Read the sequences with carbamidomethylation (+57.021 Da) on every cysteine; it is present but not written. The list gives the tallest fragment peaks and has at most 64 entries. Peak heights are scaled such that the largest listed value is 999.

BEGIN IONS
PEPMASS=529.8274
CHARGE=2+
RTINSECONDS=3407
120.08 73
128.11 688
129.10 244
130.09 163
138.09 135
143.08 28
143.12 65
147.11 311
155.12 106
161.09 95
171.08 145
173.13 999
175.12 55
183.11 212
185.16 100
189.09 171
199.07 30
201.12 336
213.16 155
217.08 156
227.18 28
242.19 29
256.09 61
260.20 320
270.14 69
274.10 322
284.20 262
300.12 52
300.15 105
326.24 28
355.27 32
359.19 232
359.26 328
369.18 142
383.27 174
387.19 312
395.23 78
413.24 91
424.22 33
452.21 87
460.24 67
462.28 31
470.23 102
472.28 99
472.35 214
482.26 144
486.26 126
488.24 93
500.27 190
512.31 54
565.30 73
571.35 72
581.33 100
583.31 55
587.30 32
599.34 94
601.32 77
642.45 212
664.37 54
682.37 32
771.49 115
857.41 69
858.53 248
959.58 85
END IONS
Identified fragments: 147.11 (y1 +K) | 260.20 (y2 +I) | 359.26 (y3 +V) | 472.35 (y4 +I) | 642.45 (y6 +GI) | 771.49 (y7 +E) | 858.53 (y8 +S) | 959.58 (y9 +T) | 201.12 (b2 +VT) | 587.30 (b6) | 129.10 (y1-H2O) | 130.09 (y1-NH3) | 242.19 (y2-H2O) | 183.11 (b2-H2O) | 270.14 (b3-H2O) | 682.37 (b7-H2O) | 173.13 (a2) | 256.09 (int(SEG-H2O)) | 274.10 (int(SEG)) | 284.20 (int(GII)) | 300.15 (int(EGI)) | 326.24 (int(IIV)) | 383.27 (int(GIIV)) | 387.19 (int(SEGI)) | 413.24 (int(EGII))
Call: VTSEGIIVIK 0.99
Theoretical neutral mass: 1057.6383 Da; Error: +1.8 ppm; Explained intensity: 56%; Cleavages seen: 8 of 9; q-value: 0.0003; Protein: Elongation factor Ts (tsf, P61339); Position in protein: 55-64; Species: Treponema denticola; Observed mass: 1057.640 Da

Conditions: Source organism: Treponema denticola ATCC 35405. Experimental condition: strain: ATCC 35405. Protein cleavage by trypsin. Fragment spectra were generated by HCD and measured on Q Exactive.